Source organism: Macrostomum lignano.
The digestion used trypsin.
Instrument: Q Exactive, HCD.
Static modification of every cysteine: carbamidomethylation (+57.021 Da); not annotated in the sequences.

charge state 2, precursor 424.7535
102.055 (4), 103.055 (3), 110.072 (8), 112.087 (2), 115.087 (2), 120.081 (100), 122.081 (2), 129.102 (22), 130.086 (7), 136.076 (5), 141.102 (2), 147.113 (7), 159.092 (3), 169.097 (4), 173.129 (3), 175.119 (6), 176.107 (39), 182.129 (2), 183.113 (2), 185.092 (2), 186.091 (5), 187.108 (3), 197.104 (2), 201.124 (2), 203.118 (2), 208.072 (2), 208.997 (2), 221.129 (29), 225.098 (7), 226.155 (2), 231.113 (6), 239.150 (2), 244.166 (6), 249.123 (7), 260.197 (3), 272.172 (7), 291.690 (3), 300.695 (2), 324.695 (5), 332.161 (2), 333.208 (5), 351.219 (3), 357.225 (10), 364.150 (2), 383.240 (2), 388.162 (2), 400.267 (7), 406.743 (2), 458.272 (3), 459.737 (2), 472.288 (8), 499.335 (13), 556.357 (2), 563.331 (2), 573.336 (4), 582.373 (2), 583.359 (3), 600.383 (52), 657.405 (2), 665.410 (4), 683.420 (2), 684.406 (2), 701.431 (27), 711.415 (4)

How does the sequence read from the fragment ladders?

The 2+ precursor ion, m/z 424.7535, has neutral mass 847.492 Da.

y fragments, read from the C-terminus, starting with one water and one proton (19.018):
y1 147.113: +128.095 = K
y2 244.166: +97.053 = P
y3 400.267: +156.101 = R
y4 499.335: +99.068 = V
y5 600.383: +101.048 = T
y6 701.431: +101.048 = T
From the last y ion up to MH+: 147.07 = F

matched_peptide = FTTVRPK; calculated_mass = 847.492 Da.

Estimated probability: 99%
Annotation: imm. R-NH3 = 112.09; imm. F = 120.08; y1-H2O = 129.10; y1-NH3 = 130.09; y1 = 147.11; internal-TV-CO = 173.13; internal-TV-H2O = 183.11; internal-TV = 201.12; a2 = 221.13; y2-H2O = 226.16; b2-H2O = 231.11; y2 = 244.17; b2 = 249.12; y5-H2O^2 = 291.69; y5^2 = 300.70; b3-H2O = 332.16; y6^2 = 351.22; internal-TVR = 357.23; y3-NH3 = 383.24; y3 = 400.27; internal-TTVR = 458.27; y4 = 499.34; y5-H2O = 582.37; y5-NH3 = 583.36; y5 = 600.38; y6-H2O = 683.42; y6-NH3 = 684.41; y6 = 701.43